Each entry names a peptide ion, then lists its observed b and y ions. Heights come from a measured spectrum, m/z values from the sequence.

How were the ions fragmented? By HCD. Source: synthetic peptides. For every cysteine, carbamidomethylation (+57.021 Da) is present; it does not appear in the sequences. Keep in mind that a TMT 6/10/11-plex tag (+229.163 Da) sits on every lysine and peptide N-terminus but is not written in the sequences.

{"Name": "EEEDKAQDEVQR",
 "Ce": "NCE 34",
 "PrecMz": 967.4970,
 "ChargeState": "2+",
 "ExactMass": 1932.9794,
 "peaks": [[175.119, 24, "y1"], [359.213, 12, "b1"], [402.246, 16, "y3"], [488.255, 21, "b2"], [531.289, 100, "y4"], [601.838, 81, "y8²⁺"], [617.298, 17, "b3"], [659.352, 24, "y9²⁺"], [702.356, 13, "b8²⁺"], [723.873, 17, "y10²⁺"], [732.325, 61, "b4"], [788.394, 31, "y11²⁺"], [880.441, 18, "b11²⁺"], [1089.583, 17, "b5"], [1202.669, 38, "y8"], [1403.705, 33, "b8"]]}

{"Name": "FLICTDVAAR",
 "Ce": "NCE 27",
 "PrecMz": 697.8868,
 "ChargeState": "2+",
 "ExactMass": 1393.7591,
 "peaks": [[175.119, 32, "y1"], [317.193, 4, "y3"], [377.239, 31, "b1"], [416.262, 100, "y4"], [490.323, 29, "b2"], [603.407, 29, "b3"], [632.336, 4, "y6"], [763.437, 9, "b4"], [792.367, 23, "y7"], [864.485, 5, "b5"], [905.451, 25, "y8"], [979.512, 91, "b6"], [1018.535, 32, "y9"], [1078.580, 13, "b7"], [1149.618, 16, "b8"], [1220.655, 18, "b9"]]}

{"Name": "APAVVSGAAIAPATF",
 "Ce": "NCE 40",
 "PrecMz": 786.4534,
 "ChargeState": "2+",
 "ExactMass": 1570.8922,
 "peaks": [[166.086, 16, "y1"], [267.134, 37, "y2"], [301.207, 35, "b1"], [338.171, 3, "y3"], [398.260, 4, "b2"], [435.224, 16, "y4"], [469.297, 30, "b3"], [506.261, 4, "y5"], [568.366, 100, "b4"], [667.434, 37, "b5"], [754.466, 13, "b6"], [811.488, 25, "b7"], [882.525, 46, "b8"], [953.562, 54, "b9"], [1066.646, 11, "b10"], [1137.683, 4, "b11"]]}

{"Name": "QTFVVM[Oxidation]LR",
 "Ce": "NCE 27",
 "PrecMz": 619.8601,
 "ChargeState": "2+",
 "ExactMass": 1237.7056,
 "peaks": [[175.119, 85, "y1"], [288.203, 15, "y2"], [358.229, 100, "b1"], [435.238, 5, "y3"], [459.276, 27, "b2"], [534.307, 8, "y4"], [606.345, 25, "b3"], [633.375, 16, "y5"], [705.413, 48, "b4"], [780.444, 19, "y6"], [804.482, 49, "b5"], [881.491, 47, "y7"], [951.517, 25, "b6"], [1064.601, 23, "b7"]]}

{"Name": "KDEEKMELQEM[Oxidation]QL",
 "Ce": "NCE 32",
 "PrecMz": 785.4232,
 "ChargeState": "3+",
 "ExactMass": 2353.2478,
 "peaks": [[132.102, 3, "y1"], [260.160, 23, "y2"], [294.218, 5, "b1²⁺"], [351.731, 43, "b2²⁺"], [407.196, 15, "y3"], [416.252, 8, "b3²⁺"], [480.774, 9, "b4²⁺"], [587.428, 9, "b1"], [659.403, 17, "b5²⁺"], [702.455, 11, "b2"], [724.923, 17, "b6²⁺"], [789.444, 77, "b7²⁺"], [845.986, 62, "b8²⁺"], [910.016, 92, "b9²⁺"], [960.540, 25, "b4"], [974.537, 100, "b10²⁺"], [1048.055, 28, "b11²⁺"]]}

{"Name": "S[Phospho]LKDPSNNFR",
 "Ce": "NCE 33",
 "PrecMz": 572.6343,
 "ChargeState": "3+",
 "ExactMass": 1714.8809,
 "peaks": [[175.119, 6, "y1"], [322.187, 1, "y2"], [397.169, 4, "b1"], [434.259, 7, "b3²⁺"], [491.772, 100, "b4²⁺"], [550.273, 2, "y4"], [603.825, 3, "y8²⁺"], [640.836, 2, "b7²⁺"], [660.367, 8, "y9²⁺"], [697.858, 3, "b8²⁺"], [734.358, 70, "y6"], [771.392, 2, "b9²⁺"], [849.385, 2, "y7"]]}

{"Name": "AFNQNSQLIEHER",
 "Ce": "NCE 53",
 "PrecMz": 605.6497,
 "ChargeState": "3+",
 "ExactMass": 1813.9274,
 "peaks": [[175.119, 36, "y1"], [301.207, 100, "b1"], [304.162, 10, "y2"], [441.220, 11, "y3"], [448.276, 40, "b2"], [562.319, 20, "b3"], [570.263, 5, "y4"], [683.347, 4, "y5"], [690.377, 5, "b4"], [796.431, 2, "y6"], [804.420, 1, "b5"]]}

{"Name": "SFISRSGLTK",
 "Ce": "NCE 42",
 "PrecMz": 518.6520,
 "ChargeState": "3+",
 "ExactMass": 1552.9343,
 "peaks": [[239.165, 3, "y2²⁺"], [317.202, 45, "b1"], [376.276, 74, "y1"], [410.748, 28, "b5²⁺"], [454.264, 5, "b6²⁺"], [464.271, 80, "b2"], [477.323, 100, "y2"], [482.774, 4, "b7²⁺"], [489.301, 8, "y7²⁺"], [539.316, 6, "b8²⁺"], [545.843, 8, "y8²⁺"], [577.355, 49, "b3"], [589.840, 7, "b9²⁺"], [590.407, 14, "y3"], [619.377, 12, "y9²⁺"], [647.429, 26, "y4"], [664.387, 18, "b4"], [734.461, 32, "y5"], [964.541, 1, "b7"], [1178.673, 1, "b9"]]}

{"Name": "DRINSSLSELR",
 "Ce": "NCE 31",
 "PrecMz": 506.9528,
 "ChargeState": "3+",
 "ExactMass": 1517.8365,
 "peaks": [[175.119, 16, "y1"], [288.203, 58, "y2"], [504.278, 11, "y4"], [508.290, 5, "b7²⁺"], [551.806, 16, "b8²⁺"], [616.328, 100, "b9²⁺"], [672.870, 11, "b10²⁺"], [704.394, 5, "y6"], [791.426, 5, "y7"]]}

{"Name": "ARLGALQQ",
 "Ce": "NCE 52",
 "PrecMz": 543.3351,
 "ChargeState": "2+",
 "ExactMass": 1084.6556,
 "peaks": [[147.076, 100, "y1"], [275.135, 4, "y2"], [301.207, 74, "b1"], [314.211, 48, "b4²⁺"], [349.729, 48, "b5²⁺"], [406.271, 13, "b6²⁺"], [457.308, 35, "b2"], [470.301, 9, "b7²⁺"], [627.414, 70, "b4"], [698.451, 48, "b5"], [785.463, 4, "y7"], [811.535, 13, "b6"]]}

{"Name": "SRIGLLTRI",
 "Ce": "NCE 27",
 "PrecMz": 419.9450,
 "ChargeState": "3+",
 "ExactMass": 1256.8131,
 "peaks": [[132.102, 17, "y1"], [237.155, 70, "b2²⁺"], [251.671, 13, "y4²⁺"], [288.203, 5, "y2"], [293.697, 5, "b3²⁺"], [308.213, 8, "y5²⁺"], [322.208, 13, "b4²⁺"], [378.750, 20, "b5²⁺"], [389.251, 75, "y3"], [435.292, 57, "b6²⁺"], [485.816, 50, "b7²⁺"], [502.335, 100, "y4"], [615.419, 25, "y5"], [672.440, 40, "y6"], [785.524, 18, "y7"]]}

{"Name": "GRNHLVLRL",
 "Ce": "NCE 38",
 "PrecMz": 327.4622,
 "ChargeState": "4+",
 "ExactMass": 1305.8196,
 "peaks": [[222.150, 71, "b2²⁺"], [232.136, 2, "b4³⁺"], [279.172, 66, "b3²⁺"], [287.192, 7, "b1"], [288.203, 100, "y2"], [347.701, 54, "b4²⁺"], [401.287, 61, "y3"], [404.243, 4, "b5²⁺"], [443.293, 7, "b2"], [500.355, 57, "y4"], [557.336, 32, "b3"], [613.440, 5, "y5"], [694.395, 4, "b4"]]}